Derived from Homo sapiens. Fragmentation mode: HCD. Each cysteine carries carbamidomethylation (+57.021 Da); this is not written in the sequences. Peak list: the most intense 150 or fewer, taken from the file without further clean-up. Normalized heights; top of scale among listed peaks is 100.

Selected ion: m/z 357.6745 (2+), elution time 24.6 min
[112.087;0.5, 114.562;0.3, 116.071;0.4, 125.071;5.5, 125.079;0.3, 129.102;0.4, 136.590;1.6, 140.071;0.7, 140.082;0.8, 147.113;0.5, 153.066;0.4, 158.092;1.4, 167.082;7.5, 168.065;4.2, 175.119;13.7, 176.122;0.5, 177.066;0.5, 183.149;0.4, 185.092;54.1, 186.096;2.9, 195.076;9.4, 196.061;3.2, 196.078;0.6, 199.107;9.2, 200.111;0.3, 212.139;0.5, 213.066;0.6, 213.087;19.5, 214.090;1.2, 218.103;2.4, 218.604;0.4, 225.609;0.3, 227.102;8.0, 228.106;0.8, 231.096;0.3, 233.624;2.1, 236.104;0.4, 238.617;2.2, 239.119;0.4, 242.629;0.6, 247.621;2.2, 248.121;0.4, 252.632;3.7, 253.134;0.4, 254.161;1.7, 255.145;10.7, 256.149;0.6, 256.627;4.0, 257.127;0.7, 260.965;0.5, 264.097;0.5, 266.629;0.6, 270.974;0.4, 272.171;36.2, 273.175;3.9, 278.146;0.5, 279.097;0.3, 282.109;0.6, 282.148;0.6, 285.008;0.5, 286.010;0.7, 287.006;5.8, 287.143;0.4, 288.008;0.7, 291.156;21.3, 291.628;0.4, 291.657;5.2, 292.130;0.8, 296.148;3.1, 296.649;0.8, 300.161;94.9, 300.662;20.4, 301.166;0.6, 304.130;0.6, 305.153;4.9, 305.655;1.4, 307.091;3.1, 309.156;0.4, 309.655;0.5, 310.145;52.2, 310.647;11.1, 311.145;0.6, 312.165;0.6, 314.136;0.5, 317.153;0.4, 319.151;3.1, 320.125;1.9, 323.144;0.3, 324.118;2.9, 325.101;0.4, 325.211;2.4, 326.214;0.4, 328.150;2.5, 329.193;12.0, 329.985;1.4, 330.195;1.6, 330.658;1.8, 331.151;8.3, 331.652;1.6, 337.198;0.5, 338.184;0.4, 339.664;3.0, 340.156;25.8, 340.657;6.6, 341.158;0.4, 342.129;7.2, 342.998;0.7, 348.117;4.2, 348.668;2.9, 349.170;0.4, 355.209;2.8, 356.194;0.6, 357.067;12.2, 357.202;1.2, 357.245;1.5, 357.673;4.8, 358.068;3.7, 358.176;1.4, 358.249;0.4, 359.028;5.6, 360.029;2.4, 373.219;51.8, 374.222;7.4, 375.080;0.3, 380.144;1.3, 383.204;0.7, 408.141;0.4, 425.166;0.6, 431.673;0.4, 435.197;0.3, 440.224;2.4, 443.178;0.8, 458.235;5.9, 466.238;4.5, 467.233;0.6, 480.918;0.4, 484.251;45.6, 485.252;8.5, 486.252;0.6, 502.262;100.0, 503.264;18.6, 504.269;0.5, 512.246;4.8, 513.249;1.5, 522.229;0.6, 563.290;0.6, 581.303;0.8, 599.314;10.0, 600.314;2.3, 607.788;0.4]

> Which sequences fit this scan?
DPETPR - almost certain

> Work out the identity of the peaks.
175.119 [y1] | 272.171 [y2] | 373.219 [y3] | 502.262 [y4] | 599.314 [y5] | 300.161 [y5^2] | 213.087 [b2] | 342.129 [b3] | 443.178 [b4] | 158.092 [y1-17] | 254.161 [y2-18] | 255.145 [y2-17] | 355.209 [y3-18] | 484.251 [y4-18] | 242.629 [y4-18^2] | 581.303 [y5-18] | 291.156 [y5-18^2] | 195.076 [b2-18] | 324.118 [b3-18] | 425.166 [b4-18] | 185.092 [a2] | 314.136 [a3] | 348.668 [parent-18^2] | 357.673 [parent^2] | 199.107 [TP internal] | 227.102 [PE internal] | 231.096 [ET internal] | 328.150 [PET internal] | 112.087 [R-17 immonium] | 176.122 [y1 13C] | 186.096 [a2 13C] | 196.078 [b2-18 13C] | 200.111 [TP internal 13C] | 214.090 [b2 13C] | 228.106 [PE internal 13C] | 256.149 [y2-17 13C] | 273.175 [y2 13C] | 291.657 [y5-18^2 13C] | 300.662 [y5^2 13C] | 301.166 [y5^2 13C2] | 349.170 [parent-18^2 13C] | 358.176 [parent^2 13C] | 374.222 [y3 13C] | 485.252 [y4-18 13C] | 486.252 [y4-18 13C2] | 503.264 [y4 13C] | 504.269 [y4 13C2] | 600.314 [y5 13C]

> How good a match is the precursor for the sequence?
Using the theoretical m/z of 357.6745, one obtains an error of 0.0 ppm.

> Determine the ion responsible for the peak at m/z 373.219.
It is y3 at m/z 373.219: the last 3 residues (TPR), charge 1+.

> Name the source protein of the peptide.
E3 ubiquitin-protein ligase HECW1 (HECW1, Q76N89), residues 552 to 557 (shared; other genes: 1).